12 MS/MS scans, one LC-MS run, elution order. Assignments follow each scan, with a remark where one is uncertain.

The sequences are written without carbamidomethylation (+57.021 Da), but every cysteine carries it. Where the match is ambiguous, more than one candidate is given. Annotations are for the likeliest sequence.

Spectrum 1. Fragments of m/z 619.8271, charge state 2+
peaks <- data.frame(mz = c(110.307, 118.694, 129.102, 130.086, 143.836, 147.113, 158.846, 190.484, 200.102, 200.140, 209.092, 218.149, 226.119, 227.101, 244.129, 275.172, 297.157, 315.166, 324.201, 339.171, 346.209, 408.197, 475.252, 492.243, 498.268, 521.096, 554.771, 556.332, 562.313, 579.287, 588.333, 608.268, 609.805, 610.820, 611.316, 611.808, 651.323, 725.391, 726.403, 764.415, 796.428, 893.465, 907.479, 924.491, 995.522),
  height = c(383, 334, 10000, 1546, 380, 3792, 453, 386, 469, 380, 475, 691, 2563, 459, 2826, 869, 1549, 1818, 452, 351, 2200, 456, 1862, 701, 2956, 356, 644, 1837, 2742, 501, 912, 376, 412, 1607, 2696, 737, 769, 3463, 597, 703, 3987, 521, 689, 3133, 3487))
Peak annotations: -
Peptide call: none found

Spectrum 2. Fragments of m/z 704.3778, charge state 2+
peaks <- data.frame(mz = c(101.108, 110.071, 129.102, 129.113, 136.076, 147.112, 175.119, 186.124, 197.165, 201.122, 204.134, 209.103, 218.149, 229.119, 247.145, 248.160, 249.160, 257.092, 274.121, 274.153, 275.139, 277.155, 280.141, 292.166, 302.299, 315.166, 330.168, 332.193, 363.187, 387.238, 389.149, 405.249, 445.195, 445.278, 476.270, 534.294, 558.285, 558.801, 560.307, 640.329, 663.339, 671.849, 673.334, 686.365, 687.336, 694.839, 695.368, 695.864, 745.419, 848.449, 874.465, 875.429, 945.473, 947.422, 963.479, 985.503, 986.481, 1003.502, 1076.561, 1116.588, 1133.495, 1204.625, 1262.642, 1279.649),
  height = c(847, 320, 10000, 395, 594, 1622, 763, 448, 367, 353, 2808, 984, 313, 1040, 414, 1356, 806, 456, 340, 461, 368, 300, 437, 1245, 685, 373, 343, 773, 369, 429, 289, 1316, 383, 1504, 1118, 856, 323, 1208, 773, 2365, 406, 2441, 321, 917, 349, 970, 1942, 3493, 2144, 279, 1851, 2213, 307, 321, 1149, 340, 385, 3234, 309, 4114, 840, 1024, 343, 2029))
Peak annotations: -
Peptide call: unknown

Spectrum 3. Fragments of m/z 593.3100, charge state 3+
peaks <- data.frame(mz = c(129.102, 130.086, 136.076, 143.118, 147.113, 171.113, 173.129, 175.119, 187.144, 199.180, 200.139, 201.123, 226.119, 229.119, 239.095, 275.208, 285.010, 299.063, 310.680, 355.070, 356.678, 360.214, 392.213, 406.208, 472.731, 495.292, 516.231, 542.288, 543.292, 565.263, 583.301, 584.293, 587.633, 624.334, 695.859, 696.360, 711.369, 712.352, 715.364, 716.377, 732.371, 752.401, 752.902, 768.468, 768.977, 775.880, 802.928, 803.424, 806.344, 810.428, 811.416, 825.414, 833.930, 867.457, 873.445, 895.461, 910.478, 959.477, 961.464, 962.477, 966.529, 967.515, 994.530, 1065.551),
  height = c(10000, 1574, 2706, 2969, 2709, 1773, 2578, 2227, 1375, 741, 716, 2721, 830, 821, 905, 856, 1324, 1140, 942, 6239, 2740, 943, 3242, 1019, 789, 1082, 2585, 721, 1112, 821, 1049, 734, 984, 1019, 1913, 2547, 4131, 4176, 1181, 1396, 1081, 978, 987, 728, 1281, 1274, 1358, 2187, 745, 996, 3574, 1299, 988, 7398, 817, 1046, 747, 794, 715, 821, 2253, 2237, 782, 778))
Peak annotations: 129.102 y1-H2O, 867.457 y8, 712.352 b6, 711.369 y6, 811.416 b7, 356.678 b6(2+), 201.123 b2, 147.113 y1, 136.076 imm. Y, 173.129 a2, 966.529 y9, 967.515 b9, 130.086 y1-NH3, 495.292 y4, 732.371 y13(2+), 406.208 b7(2+), 624.334 y5, 810.428 y7, 275.208 y2, 910.478 b8
Peptide call: SLIHNM[+15.9949]VVGVSEGYKK with an M+1 precursor
Confidence: 0.85
Competing matches: none
Modified residues: oxidation on M6 | Chemical formula: C78H129N21O24S | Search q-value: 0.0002 | Order not shown by the fragments: S1-L2, H4-M6, G13-Y14

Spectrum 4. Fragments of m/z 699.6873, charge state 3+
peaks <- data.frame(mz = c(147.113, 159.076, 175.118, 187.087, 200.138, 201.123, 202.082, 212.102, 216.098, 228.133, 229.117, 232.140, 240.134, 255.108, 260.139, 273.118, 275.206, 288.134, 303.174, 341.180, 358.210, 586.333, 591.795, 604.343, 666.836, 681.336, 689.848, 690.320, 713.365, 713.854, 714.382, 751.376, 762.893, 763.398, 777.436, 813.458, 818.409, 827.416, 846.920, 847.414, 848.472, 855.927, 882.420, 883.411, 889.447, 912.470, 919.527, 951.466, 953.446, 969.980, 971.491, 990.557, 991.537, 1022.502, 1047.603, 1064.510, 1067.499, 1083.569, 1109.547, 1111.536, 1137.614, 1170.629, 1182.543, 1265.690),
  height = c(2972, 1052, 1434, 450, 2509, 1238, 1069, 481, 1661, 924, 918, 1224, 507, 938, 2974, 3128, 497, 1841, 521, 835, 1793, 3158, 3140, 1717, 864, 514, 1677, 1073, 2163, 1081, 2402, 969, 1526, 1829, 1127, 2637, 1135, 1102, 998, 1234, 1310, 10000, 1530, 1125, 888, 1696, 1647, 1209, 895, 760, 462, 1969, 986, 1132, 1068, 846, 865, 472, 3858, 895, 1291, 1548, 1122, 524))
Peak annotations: 855.927 y16(2+), 273.118 b3, 147.113 y1, 713.365 y13(2+), 990.557 y10, 763.398 y14(2+) isotope, 912.470 y17(2+), 919.527 y9, 762.893 y14(2+), 848.472 y8, 1137.614 y11, 847.414 y16-NH3(2+), 818.409 y15-H2O(2+), 777.436 y7, 827.416 y15(2+), 159.076 b2, 846.920 y16-H2O(2+), 255.108 b3-H2O, 1265.690 y12, 275.206 y2
Peptide call: ASNIGEVCQFAAAGKETSKK with an M+1 precursor
Confidence: 0.99
Competing matches: none
Modified residues: only the fixed ones | Chemical formula: C88H146N26O31S | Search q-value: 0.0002 | Order not shown by the fragments: A1-S2, G14-S18

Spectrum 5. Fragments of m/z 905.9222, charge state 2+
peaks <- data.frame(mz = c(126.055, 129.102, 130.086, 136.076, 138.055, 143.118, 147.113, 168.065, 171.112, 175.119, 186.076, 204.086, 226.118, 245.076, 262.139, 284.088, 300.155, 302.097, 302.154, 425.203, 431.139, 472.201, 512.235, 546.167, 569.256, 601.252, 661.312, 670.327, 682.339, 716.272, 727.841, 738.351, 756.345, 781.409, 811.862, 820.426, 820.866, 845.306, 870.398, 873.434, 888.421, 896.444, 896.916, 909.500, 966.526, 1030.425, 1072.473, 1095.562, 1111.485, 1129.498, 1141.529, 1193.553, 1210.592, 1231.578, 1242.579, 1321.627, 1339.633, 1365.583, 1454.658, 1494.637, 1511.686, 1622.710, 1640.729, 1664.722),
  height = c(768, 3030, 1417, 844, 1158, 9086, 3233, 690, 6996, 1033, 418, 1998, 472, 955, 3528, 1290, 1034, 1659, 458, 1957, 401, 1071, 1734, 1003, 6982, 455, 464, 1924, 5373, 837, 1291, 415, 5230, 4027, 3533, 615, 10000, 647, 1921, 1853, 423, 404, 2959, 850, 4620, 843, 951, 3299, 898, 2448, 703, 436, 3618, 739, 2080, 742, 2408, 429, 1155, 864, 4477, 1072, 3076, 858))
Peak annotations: -
Peptide call: none found

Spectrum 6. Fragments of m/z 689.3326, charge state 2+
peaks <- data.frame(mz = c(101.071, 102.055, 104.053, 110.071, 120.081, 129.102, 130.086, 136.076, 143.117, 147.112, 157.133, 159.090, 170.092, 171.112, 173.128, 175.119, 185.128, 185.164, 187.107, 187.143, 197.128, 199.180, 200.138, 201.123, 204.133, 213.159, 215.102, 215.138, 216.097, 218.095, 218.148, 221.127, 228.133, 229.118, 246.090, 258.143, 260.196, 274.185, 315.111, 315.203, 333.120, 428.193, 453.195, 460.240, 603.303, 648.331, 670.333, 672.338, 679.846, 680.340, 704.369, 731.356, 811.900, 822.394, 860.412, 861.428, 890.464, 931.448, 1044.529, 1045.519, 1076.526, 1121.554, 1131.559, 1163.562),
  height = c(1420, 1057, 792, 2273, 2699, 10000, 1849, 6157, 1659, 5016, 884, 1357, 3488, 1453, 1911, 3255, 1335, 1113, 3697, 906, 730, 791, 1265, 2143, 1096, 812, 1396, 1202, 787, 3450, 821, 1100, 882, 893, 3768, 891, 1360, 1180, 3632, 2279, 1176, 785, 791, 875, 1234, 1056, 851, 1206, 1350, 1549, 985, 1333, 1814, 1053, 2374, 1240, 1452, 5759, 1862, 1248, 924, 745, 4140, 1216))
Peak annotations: 931.448 y8, 1131.559 y10, 246.090 b2, 315.111 b3-H2O, 218.095 a2, 175.119 y1, 860.412 y7, 1044.529 y9, 101.071 imm. Q, 731.356 y6, 603.303 y5, 274.185 y2, 333.120 b3, 102.055 imm. E, 104.053 imm. M, 428.193 b4-H2O
Peptide call: NMSIAEQAEEVR with an M+1 precursor
Confidence: 0.99
Competing matches: none
Modified residues: none | Chemical formula: C55H93N17O22S | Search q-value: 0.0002 | Order not shown by the fragments: N1-M2, A8-E10

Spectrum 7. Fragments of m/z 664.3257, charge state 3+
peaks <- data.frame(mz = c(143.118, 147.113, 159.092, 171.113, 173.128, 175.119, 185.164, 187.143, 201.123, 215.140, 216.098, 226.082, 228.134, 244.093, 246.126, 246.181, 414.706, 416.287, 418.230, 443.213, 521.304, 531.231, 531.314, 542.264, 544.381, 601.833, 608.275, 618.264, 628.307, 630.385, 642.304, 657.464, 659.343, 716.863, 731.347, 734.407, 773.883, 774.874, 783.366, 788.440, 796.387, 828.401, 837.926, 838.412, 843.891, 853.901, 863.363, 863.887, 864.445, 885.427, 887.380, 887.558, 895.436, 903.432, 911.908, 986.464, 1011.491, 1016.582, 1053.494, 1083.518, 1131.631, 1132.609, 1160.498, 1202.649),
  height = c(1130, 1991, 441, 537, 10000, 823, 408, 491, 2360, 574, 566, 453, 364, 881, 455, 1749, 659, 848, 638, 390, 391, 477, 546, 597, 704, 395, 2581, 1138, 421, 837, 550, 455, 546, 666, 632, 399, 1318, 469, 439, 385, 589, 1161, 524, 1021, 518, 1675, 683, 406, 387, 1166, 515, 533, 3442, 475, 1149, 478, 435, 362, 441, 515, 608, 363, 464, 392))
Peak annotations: 173.128 a2, 895.436 y16(2+), 201.123 b2, 147.113 y1, 246.181 y2, 773.883 y14(2+), 143.118 internal GL-CO, 838.412 y15(2+), 244.093 internal NE, 416.287 y4, 544.381 y5, 716.863 y13(2+), 1131.631 y10, 216.098 internal NE-CO, 659.343 y12(2+), 171.113 internal GL, 887.558 y8, 657.464 y6, 226.082 internal NE-H2O, 863.887 b16-H2O(2+), 601.833 y11(2+), 1202.649 y11, 228.134 internal LN, 1016.582 y9
Peptide call: SLNENDDADETEIKGLVK with an M+1 precursor
Confidence: 0.99
Competing matches: none
Modified residues: none | Chemical formula: C82H136N22O35 | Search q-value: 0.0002 | Order not shown by the fragments: S1-L2, T11-E12, G15-L16

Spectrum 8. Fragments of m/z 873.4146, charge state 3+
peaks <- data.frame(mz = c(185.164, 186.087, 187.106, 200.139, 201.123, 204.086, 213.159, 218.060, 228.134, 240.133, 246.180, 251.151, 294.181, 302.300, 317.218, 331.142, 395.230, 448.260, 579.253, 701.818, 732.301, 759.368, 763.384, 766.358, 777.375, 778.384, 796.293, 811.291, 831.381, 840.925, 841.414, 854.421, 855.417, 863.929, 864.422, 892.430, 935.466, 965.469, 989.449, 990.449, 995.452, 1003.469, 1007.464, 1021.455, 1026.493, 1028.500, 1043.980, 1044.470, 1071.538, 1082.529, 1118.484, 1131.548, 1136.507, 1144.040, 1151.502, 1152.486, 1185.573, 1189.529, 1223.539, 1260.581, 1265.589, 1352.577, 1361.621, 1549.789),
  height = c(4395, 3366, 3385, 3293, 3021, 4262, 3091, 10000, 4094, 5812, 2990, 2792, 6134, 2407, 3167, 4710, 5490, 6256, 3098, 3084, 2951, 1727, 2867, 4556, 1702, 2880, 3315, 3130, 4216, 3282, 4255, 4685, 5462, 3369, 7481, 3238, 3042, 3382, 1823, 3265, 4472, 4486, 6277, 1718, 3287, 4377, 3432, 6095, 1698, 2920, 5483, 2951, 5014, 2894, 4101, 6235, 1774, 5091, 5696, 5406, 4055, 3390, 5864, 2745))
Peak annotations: 218.060 b2, 1007.464 y9, 448.260 y4, 1223.539 y11, 1118.484 y10-H2O, 1136.507 y10, 331.142 b3, 995.452 y19(2+), 1043.980 y20(2+), 1352.577 y12, 990.449 y9-NH3, 892.430 y8, 317.218 y3, 935.466 b9, 246.180 y2, 1144.040 y22(2+), 778.384 y7, 989.449 y9-H2O
Peptide call: GCIVTPHLGASTAESEDNCAVMAVK with an M+1 precursor
Confidence: 0.90
Competing matches: none
Modified residues: only the fixed ones | Chemical formula: C107H177N31O39S3 | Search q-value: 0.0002 | Order not shown by the fragments: G1-C2, V4-T5, H7-G9, A10-A13, C19-V21, V24-K25

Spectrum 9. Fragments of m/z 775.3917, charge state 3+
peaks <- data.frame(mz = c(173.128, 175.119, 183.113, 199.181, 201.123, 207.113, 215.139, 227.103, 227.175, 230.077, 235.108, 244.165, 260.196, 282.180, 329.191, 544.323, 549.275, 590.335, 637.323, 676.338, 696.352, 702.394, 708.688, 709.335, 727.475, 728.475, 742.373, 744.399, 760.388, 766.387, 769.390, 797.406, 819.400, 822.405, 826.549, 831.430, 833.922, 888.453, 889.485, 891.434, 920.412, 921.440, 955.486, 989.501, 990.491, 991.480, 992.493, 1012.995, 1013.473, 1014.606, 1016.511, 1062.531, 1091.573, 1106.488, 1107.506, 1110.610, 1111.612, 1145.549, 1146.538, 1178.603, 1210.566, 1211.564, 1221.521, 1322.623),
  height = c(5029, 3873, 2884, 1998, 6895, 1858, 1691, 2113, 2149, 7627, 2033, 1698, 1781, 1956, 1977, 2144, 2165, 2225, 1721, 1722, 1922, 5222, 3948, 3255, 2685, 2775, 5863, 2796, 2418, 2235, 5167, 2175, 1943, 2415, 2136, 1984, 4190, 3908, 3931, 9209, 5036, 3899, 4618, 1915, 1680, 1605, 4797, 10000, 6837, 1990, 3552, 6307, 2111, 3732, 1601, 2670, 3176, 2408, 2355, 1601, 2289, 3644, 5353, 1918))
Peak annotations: 1012.995 y20(2+), 891.434 y18(2+), 201.123 b2, 1062.531 y21(2+), 742.373 y22(3+), 769.390 parent-H2O(3+), 173.128 a2, 955.486 y19(2+), 833.922 y17(2+), 708.688 y21(3+), 888.453 y9, 175.119 y1, 1016.511 y11, 183.113 b2-H2O, 744.399 y7, 544.323 y5, 831.430 y8, 282.180 b3-H2O
Peptide call: VTVDKDSTVIVEGAGSAEAIANR plus a sodium ion in place of a proton (+21.982 Da), site not determined
Confidence: 0.90
Competing matches: none

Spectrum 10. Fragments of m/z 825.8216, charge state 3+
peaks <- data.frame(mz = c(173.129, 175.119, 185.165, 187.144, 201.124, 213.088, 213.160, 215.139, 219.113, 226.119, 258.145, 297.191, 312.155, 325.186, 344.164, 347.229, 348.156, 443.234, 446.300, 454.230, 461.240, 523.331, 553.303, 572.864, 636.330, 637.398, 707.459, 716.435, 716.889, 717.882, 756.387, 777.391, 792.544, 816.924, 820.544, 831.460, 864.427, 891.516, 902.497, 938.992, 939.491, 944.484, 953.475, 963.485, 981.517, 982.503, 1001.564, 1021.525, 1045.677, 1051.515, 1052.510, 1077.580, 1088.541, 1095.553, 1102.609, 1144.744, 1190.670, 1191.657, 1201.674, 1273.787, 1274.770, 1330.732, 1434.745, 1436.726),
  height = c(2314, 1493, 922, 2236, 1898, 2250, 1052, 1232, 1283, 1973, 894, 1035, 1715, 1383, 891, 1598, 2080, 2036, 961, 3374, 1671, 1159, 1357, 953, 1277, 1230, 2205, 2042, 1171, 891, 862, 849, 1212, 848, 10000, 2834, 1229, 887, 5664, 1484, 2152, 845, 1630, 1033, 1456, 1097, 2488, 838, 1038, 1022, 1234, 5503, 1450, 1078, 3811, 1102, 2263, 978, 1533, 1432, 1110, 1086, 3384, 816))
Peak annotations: 820.544 b8, 902.497 y9, 1102.609 y11, 454.230 internal PAGVE, 831.460 y8, 1001.564 y10, 707.459 b7, 716.435 y7, 443.234 y9-NH3(2+), 226.119 internal PAG, 347.229 y3, 1201.674 y12, 1273.787 b13, 325.186 internal PAGV, 553.303 internal PAGVEV, 215.139 y4-NH3(2+), 637.398 b13(2+), 792.544 a8, 523.331 b11(2+), 1330.732 y13, 446.300 y4, 572.864 b12(2+)
Peptide call: IGRLPVAIPAGVEVTVADGNVVTVK with an M+1 precursor
Confidence: 0.99
Competing matches: none
Modified residues: none | Chemical formula: C111H192N30O33 | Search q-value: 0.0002 | Order not shown by the fragments: I1-A7, P9-G11, G19-V21, T23-K25

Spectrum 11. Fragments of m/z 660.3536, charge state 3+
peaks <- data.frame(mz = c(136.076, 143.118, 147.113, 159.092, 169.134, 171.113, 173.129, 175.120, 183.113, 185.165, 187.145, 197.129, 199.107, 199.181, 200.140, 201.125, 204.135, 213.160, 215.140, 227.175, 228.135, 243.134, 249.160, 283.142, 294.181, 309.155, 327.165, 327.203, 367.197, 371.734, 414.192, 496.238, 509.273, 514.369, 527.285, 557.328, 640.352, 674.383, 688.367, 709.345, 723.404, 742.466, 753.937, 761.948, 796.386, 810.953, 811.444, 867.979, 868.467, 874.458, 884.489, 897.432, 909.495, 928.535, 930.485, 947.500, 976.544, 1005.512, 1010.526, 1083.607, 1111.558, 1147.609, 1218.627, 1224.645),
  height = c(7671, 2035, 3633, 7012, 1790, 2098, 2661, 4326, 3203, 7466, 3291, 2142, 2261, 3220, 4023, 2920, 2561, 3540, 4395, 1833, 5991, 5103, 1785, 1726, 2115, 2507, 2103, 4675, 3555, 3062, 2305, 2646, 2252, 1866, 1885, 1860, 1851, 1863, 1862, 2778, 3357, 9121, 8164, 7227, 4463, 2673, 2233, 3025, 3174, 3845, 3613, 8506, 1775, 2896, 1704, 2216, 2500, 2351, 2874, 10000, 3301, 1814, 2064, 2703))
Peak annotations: 897.432 y8, 136.076 imm. Y, 228.135 b3, 796.386 y7, 200.140 a3, 147.113 y1, 367.197 y3, 1111.558 y10, 1010.526 y9, 709.345 y6, 1224.645 y11, 496.238 y4, 204.135 y2, 309.155 internal PTQ-H2O, 327.165 internal PTQ, 527.285 internal PTQSI
Peptide call: GAVPTQSILTITSNVEYGK with an M+1 precursor
Confidence: 0.90
Competing matches: GAVPTQ[+0.9840]SILTITSNVEYGK (0.10)
A deamidated peptide is hard to tell from a heavier isotope of the unmodified one.
Modified residues: none | Chemical formula: C87H144N22O30 | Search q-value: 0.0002 | Order not shown by the fragments: G1-V3, P4-I8, N14-V15

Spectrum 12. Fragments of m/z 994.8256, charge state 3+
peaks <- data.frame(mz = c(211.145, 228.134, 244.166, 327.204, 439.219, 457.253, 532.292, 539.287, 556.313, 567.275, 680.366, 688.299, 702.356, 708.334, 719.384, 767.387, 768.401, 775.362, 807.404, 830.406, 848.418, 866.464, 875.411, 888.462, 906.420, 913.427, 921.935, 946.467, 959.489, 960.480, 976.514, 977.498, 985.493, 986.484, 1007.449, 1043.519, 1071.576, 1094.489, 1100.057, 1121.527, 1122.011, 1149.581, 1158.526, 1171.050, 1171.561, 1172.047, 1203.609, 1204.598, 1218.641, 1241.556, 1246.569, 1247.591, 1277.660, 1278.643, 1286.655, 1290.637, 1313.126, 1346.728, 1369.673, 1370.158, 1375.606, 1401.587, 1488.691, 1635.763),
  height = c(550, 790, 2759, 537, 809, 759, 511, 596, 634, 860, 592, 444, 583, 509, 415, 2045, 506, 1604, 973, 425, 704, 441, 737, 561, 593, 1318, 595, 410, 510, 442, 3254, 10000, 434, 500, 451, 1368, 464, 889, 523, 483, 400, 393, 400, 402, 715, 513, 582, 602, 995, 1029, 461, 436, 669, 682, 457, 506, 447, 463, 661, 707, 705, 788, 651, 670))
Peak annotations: 244.166 y2, 1218.641 y12, 875.411 b7, 1171.561 b20(2+) isotope, 1375.606 b12, 1635.763 b14, 1369.673 b25(2+), 1488.691 b13, 532.292 b4, 1121.527 b19(2+), 1071.576 y11, 1346.728 y13, 1246.569 b11, 1313.126 b24(2+), 688.299 b12(2+), 946.467 b8, 1171.050 b20(2+)
Peptide call: VRFEPMDANGEELFKFDSEVVGGAIPK with an M+1 precursor
Confidence: 0.90
Competing matches: none
Modified residues: none | Chemical formula: C134H205N33O42S | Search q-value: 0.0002 | Order not shown by the fragments: V1-E4, P5-D7, N9-E11, D17-E19, V21-A24, P26-K27

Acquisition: Protease: trypsin.